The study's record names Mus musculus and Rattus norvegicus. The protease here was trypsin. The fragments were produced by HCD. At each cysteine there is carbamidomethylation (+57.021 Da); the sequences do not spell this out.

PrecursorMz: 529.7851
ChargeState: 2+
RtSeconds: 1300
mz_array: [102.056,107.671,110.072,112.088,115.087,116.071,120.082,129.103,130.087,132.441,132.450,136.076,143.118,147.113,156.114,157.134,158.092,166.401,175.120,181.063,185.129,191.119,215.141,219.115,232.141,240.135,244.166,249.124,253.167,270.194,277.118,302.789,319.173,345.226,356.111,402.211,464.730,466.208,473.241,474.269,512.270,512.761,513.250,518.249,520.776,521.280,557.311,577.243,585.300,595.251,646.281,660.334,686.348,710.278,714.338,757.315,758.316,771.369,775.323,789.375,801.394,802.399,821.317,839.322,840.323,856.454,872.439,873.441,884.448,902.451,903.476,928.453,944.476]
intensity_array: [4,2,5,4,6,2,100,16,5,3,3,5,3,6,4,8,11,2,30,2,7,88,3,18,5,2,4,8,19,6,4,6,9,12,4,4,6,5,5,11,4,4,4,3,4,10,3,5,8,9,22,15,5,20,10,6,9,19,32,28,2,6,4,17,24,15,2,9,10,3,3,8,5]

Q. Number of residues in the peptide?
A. Its length is 9 residues.

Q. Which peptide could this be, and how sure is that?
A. LREGEEGLR, probability 0.99

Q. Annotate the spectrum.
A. y1 = 175.120, y7 = 789.375, b2-17 = 253.167, b7 = 771.369, y6 = 660.334, a8 = 856.454, y3 = 345.226, y4 = 474.269, y1-17 = 158.092, b8 = 884.448, b6 = 714.338, y8-17 = 928.453, b5 = 585.300, y8-17^2+ = 464.730, b2 = 270.194, y8^2+ = 473.241, a6 = 686.348, Imm-R-17 = 112.088, p-18^2+ = 520.776, Imm-E = 102.056
Probably co-isolated: AFEDEM[Oxidation]SGR (2+), giving b2 = 219.115, y2 = 232.141, y3 = 319.173, y4 = 466.208, y5 = 595.251, y6 = 710.278, y7 = 839.322